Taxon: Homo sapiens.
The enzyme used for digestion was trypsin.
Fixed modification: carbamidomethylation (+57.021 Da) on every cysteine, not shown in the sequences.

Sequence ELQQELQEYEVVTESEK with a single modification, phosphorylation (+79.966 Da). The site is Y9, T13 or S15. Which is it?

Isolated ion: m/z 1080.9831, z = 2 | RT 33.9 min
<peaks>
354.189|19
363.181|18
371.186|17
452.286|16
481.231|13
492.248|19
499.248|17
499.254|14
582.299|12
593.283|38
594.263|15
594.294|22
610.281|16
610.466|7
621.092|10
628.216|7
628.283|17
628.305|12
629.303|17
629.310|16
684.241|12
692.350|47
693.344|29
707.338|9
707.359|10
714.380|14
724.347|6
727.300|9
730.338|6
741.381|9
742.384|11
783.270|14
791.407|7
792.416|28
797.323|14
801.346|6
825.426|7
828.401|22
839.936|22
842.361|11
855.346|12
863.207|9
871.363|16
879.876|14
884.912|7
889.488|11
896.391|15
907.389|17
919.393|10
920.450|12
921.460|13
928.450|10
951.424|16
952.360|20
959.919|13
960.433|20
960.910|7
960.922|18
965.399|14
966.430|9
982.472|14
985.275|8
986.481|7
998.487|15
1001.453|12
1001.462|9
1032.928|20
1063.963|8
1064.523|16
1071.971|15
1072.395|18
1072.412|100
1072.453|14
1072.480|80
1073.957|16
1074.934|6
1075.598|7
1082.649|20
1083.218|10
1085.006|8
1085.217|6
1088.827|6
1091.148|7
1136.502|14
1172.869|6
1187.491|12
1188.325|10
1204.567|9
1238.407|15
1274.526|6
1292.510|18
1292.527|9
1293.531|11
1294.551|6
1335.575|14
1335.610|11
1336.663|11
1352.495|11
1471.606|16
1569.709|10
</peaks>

When tested against y5 at 593.283, y6 at 692.350 and y8 at 920.450, the placement at Y9 holds and the placement at T13 does not. Ion evidence (y3 at 363.181, y5 at 593.283 and y6 at 692.350) fits Y9, not S15. Site assignment: Y9 (ELQQELQEY(+79.97)EVVTESEK).

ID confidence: 0.99
Fragment annotation: y3 +SEK at 363.18 | y5 +TE at 593.28 | y6 +V at 692.35 | y7 +V at 791.41 | y8 +E at 920.45 | y10 +EY(+79.97) at 1292.53 | y15(2+) at 959.92 | b3 +ELQ at 371.19 | b4 +Q at 499.25 | b5 +E at 628.28 | b6 +L at 741.38 | b8 +QE at 998.49 | y10-18 at 1274.53 | y15-17(2+) at 951.42 | b5-18 at 610.28 | b6-17 at 724.35 | p-18(2+) at 1071.97 | p-17(2+) at 1072.48 | internal LQQE at 499.25 | y8 13C at 921.46 | y10 13C at 1293.53